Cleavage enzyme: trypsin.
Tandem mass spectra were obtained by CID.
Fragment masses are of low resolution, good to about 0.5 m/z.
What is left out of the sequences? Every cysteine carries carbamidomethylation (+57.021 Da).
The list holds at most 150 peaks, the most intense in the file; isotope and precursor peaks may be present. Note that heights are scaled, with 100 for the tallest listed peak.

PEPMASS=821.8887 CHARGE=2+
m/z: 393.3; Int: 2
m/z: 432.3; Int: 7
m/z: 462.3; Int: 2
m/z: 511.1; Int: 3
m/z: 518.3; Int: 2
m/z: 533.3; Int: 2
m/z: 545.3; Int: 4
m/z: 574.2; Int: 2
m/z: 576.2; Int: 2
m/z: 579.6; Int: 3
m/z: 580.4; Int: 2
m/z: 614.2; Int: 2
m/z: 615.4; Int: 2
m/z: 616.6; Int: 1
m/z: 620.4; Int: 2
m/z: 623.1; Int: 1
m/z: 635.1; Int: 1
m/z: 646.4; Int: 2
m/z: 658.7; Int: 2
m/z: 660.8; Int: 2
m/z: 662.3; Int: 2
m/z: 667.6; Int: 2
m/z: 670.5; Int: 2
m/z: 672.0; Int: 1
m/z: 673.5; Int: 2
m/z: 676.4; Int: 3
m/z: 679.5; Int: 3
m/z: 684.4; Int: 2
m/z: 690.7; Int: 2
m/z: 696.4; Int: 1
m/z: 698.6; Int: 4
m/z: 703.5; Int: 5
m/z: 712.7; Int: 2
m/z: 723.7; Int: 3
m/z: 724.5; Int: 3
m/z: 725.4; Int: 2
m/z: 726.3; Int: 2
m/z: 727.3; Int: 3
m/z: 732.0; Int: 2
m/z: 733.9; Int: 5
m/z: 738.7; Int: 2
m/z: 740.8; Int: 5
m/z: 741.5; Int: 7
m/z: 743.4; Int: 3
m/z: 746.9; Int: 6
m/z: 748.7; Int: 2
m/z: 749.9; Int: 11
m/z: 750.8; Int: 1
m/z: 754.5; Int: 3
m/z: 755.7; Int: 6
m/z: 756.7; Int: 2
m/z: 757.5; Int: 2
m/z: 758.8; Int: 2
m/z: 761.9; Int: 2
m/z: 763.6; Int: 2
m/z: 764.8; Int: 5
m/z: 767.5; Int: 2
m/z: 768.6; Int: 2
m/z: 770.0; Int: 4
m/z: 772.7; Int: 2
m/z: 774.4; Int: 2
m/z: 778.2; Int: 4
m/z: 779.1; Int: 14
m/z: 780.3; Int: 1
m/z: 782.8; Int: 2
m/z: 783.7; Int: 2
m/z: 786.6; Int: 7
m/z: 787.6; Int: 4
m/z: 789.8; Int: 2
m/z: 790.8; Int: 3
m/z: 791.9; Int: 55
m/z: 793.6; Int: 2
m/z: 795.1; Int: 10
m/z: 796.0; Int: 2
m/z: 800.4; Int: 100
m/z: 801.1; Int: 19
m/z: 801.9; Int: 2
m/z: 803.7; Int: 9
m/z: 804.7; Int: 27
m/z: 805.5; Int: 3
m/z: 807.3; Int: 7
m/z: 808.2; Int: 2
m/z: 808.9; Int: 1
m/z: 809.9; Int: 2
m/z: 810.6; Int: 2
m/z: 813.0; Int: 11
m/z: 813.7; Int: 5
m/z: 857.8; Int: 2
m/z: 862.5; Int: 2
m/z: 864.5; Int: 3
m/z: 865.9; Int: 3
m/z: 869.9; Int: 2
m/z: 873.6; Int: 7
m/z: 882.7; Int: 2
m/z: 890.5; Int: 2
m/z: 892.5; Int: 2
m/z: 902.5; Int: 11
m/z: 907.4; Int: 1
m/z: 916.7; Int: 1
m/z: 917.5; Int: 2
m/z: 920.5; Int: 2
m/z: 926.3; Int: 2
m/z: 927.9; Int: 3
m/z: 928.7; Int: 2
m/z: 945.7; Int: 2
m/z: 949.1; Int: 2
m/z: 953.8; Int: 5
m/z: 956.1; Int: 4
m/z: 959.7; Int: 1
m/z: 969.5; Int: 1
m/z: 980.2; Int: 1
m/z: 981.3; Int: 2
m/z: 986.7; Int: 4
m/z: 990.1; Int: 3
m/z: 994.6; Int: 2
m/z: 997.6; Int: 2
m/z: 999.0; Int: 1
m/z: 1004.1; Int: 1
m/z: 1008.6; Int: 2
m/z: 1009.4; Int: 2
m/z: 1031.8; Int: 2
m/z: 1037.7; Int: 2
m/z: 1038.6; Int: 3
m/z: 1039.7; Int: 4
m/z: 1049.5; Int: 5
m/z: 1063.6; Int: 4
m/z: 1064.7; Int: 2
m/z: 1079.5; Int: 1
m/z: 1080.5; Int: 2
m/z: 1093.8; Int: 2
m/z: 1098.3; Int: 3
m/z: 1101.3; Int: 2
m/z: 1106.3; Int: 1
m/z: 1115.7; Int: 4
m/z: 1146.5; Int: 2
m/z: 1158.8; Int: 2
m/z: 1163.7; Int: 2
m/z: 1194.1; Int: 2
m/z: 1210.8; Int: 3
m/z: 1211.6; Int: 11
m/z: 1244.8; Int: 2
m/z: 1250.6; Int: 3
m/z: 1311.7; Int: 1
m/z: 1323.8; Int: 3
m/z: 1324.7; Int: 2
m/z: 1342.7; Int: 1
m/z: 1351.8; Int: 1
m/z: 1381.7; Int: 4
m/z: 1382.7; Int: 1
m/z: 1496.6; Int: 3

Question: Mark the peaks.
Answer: 432.3 y4, 545.3 y5, 673.5 y6, 902.5 y8, 1049.5 y9, 1163.7 y10, 749.9 y13^2+, 741.5 b6, 1211.6 b10, 1381.7 b12, 462.3 b4-18, 813.0 precursor-18^2+, 1382.7 b12 M+1

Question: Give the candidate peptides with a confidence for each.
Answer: [Carbamyl]-TFTSNFDNQIGLDK 90%

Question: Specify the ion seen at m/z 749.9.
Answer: The peak at m/z 749.9 comes from y13^2+, that is, the last 13 residues (FTSNFDNQIGLDK), charge 2+.

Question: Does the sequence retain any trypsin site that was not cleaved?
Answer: Zero.

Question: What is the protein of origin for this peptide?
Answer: Uncharacterized metallophosphoesterase-like protein YydB (yydB, Q45600), residues 353 to 366.

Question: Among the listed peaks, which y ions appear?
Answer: y4, y5, y6, y8, y9, y10 and y13.